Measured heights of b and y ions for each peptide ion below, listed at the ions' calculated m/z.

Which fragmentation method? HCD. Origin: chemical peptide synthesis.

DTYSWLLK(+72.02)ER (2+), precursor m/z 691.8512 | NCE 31
175.119; 0.95 (y(1))
217.082; 0.80 (b(2))
304.162; 0.82 (y(2))
380.145; 0.12 (b(3))
458.766; 0.02 (y(6)(2+))
467.177; 0.30 (b(4))
504.278; 0.67 (y(3))
583.814; 0.03 (y(8)(2+))
617.362; 0.87 (y(4))
634.338; 0.13 (y(9)(2+))
730.446; 1.00 (y(5))
766.341; 0.20 (b(6))
879.425; 0.07 (b(7))
916.525; 0.88 (y(6))
1003.557; 0.94 (y(7))
1166.620; 0.26 (y(8))

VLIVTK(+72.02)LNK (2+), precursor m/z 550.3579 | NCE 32
147.113; 0.45 (y(1))
213.160; 1.00 (b(2))
261.156; 0.17 (y(2))
326.244; 0.11 (b(3))
374.240; 0.12 (y(3))
425.312; 0.04 (b(4))
444.282; 0.01 (y(7)(2+))
574.356; 0.15 (y(4))
675.404; 0.97 (y(5))
726.476; 0.17 (b(6))
774.472; 0.69 (y(6))
887.556; 0.73 (y(7))
1000.640; 0.09 (y(8))

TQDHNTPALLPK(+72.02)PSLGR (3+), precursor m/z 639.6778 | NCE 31
175.119; 0.13 (y(1))
230.114; 0.03 (b(2))
232.140; 0.02 (y(2))
265.158; 0.01 (y(5)(2+))
349.149; 0.01 (b(6)(2+))
365.216; 0.02 (y(6)(2+))
397.675; 0.02 (b(7)(2+))
413.743; 0.40 (y(7)(2+))
432.257; 0.02 (y(4))
433.194; 0.08 (b(8)(2+))
470.285; 0.07 (y(8)(2+))
482.199; 0.01 (b(4))
489.736; 0.06 (b(9)(2+))
529.309; 0.36 (y(5))
546.278; 0.04 (b(10)(2+))
596.242; 0.08 (b(5))
661.396; 0.01 (y(12)(2+))
697.290; 0.21 (b(6))
718.417; 0.01 (y(13)(2+))
729.425; 0.04 (y(6))
826.478; 1.00 (y(7))
843.446; 0.01 (b(15)(2+))
865.380; 0.20 (b(8))
908.489; 0.03 (y(16)(2+))
939.562; 0.06 (y(8))
978.464; 0.24 (b(9))
1091.548; 0.07 (b(10))
1123.683; 0.01 (y(10))

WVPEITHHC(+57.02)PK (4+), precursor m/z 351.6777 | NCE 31
122.586; 0.01 (y(2)(2+))
147.113; 0.43 (y(1))
202.602; 0.01 (y(3)(2+))
226.776; 0.01 (y(5)(3+))
244.166; 0.37 (y(2))
260.459; 0.07 (y(6)(3+))
271.131; 0.29 (y(4)(2+))
286.155; 0.39 (b(2))
298.153; 0.03 (y(7)(3+))
339.661; 0.55 (y(5)(2+))
341.168; 0.03 (y(8)(3+))
373.519; 0.81 (y(9)(3+))
383.208; 0.07 (b(3))
390.185; 1.00 (y(6)(2+))
404.196; 0.33 (y(3))
446.727; 0.42 (y(7)(2+))
500.754; 0.01 (b(8)(2+))
511.248; 0.23 (y(8)(2+))
512.250; 0.10 (b(4))
541.255; 0.54 (y(4))
559.774; 0.17 (y(9)(2+))
625.334; 0.01 (b(5))
678.314; 0.10 (y(5))
779.362; 0.09 (y(6))
892.446; 0.01 (y(7))
1021.488; 0.01 (y(8))

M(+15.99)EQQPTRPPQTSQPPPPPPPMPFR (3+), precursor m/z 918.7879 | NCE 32
175.119; 0.66 (y(1))
372.697; 0.02 (y(6)(2+))
405.144; 0.39 (b(3))
421.223; 0.12 (y(7)(2+))
469.749; 0.40 (y(8)(2+))
518.276; 0.25 (y(9)(2+))
533.202; 0.31 (b(4))
566.802; 0.43 (y(10)(2+))
605.288; 0.02 (b(10)(2+))
615.329; 1.00 (y(11)(2+))
647.333; 0.16 (y(5))
655.812; 0.04 (b(11)(2+))
699.328; 0.04 (b(12)(2+))
744.386; 0.08 (y(6))
841.439; 0.17 (y(7))
860.410; 0.10 (b(15)(2+))
887.404; 0.42 (b(7))
938.492; 0.57 (y(8))
984.457; 0.02 (b(8))
1035.544; 0.14 (y(9))
1111.581; 0.18 (y(20)(2+))
1132.597; 0.51 (y(10))
1175.610; 0.08 (y(21)(2+))
1209.568; 0.03 (b(10))
1229.650; 0.14 (y(11))
1304.161; 0.05 (y(23)(2+))
1525.706; 0.21 (b(13))

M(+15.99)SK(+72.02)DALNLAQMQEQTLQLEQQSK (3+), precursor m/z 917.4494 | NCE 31
147.113; 0.81 (y(1))
218.099; 0.01 (b(3)(2+))
234.145; 0.52 (y(2))
362.203; 0.43 (y(3))
430.727; 0.04 (y(7)(2+))
487.269; 0.04 (y(8)(2+))
490.262; 0.67 (y(4))
580.784; 0.01 (b(10)(2+))
619.305; 1.00 (y(5))
666.344; 0.07 (y(11)(2+))
732.389; 0.65 (y(6))
860.447; 0.74 (y(7))
895.441; 0.11 (y(15)(2+))
973.531; 0.56 (y(8))
1009.005; 0.04 (y(17)(2+))
1065.547; 0.06 (y(18)(2+))
1074.579; 0.60 (y(9))
1160.562; 0.03 (b(10))
1195.072; 0.03 (b(20)(2+))
1202.638; 0.27 (y(10))
1258.637; 0.01 (y(21)(2+))
1302.153; 0.01 (y(22)(2+))
1331.680; 0.36 (y(11))
1459.739; 0.28 (y(12))
1590.779; 0.04 (y(13))
1718.838; 0.01 (y(14))